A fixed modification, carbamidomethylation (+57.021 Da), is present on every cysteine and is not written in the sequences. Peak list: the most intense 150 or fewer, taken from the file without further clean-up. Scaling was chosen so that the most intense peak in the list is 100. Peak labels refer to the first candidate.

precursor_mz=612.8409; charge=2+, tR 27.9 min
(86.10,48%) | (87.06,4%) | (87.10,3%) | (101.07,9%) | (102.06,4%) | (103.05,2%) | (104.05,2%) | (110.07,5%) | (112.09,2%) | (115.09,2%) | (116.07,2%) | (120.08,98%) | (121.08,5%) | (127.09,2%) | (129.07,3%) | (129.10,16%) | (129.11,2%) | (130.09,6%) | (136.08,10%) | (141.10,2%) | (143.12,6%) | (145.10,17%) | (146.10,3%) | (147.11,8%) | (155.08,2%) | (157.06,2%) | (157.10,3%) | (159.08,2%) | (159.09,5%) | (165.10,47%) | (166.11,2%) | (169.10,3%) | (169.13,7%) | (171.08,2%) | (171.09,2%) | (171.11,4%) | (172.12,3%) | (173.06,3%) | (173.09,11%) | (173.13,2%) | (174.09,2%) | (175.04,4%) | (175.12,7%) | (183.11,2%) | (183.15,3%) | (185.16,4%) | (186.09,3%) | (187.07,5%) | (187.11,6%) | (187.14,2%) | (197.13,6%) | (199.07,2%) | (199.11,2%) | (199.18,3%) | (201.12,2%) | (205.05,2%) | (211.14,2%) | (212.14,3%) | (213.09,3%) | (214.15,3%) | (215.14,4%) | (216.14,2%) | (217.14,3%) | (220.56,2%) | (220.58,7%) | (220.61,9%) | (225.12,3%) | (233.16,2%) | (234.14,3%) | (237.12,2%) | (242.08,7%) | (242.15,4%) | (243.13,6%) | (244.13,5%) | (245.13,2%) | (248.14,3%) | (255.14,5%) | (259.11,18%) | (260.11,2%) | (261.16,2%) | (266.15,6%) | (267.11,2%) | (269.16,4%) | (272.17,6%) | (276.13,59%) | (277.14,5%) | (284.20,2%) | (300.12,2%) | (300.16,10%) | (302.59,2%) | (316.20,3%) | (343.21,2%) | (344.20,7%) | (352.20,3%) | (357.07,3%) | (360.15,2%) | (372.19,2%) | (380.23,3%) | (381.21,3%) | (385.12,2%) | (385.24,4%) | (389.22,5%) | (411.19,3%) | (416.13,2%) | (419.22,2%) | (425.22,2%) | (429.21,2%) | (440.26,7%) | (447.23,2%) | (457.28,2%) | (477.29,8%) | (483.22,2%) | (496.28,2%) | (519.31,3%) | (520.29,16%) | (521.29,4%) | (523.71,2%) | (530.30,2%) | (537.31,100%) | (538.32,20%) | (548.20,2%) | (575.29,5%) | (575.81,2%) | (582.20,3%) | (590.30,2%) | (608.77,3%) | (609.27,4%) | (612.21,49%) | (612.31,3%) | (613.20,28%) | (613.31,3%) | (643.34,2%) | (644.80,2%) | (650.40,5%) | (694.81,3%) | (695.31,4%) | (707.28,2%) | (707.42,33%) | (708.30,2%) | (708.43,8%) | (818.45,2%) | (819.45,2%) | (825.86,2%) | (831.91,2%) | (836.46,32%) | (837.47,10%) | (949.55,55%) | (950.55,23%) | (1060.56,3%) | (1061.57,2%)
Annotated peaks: 537.31: y5; 120.08: Imm-F; 276.13: b2; 949.55: y9; 86.10: Imm-L/I; 707.42: y7; 836.46: y8; 950.55: y9 iso1; 538.32: y5 iso1; 259.11: b2-NH3; 520.29: y5-NH3; 837.47: y8 iso1; 300.16: internal LEG; 101.07: Imm-Q; 708.43: y7 iso1; 175.12: y1; 440.26: y4; 266.15: internal PPA; 272.17: y2; 243.13: internal LE; 143.12: internal GI-CO; 187.07: internal EG; 389.22: b3; 255.14: y2-NH3; 650.40: y6; 277.14: b2 iso1; 121.08: Imm-F iso1; 102.06: Imm-E; 242.15: internal QL; 269.16: y5 2+; 215.14: internal LE-CO; 171.11: internal GI; 169.10: internal PA; 225.12: internal LE-H2O; 87.10: Imm-L/I iso1; 183.15: internal IP-CO; 248.14: a2; 214.15: internal QL-CO; 818.45: y8-H2O; 112.09: Imm-R-NH3; 141.10: internal PA-CO; 343.21: y3; 211.14: internal IP; 129.11: Imm-R; 372.19: b3-NH3; 819.45: y8-H2O iso1; 530.30: y10-H2O 2+; 260.11: b2-NH3 iso1; 159.08: internal EG-CO
Putative IDs:
1. FQLEGIPPAPR [99%]
Mods: none
Precursor error: +0.8 ppm
Bond coverage: 9 of 10
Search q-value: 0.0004
Source protein: Heat shock 70 kDa protein PPF203 (P12078)
Organism: Plasmodium falciparum
Order not fixed by the main ion series: F1-Q2

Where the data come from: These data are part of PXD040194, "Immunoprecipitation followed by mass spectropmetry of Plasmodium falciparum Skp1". Sample from Plasmodium falciparum 3D7. The study characterises Cullin-RING E3 ubiquitin ligases of the malaria parasite Plasmodium falciparum. Proteins were cut into peptides with trypsin. The mass spectrometer used was Q Exactive HF, with HCD as the fragmentation method.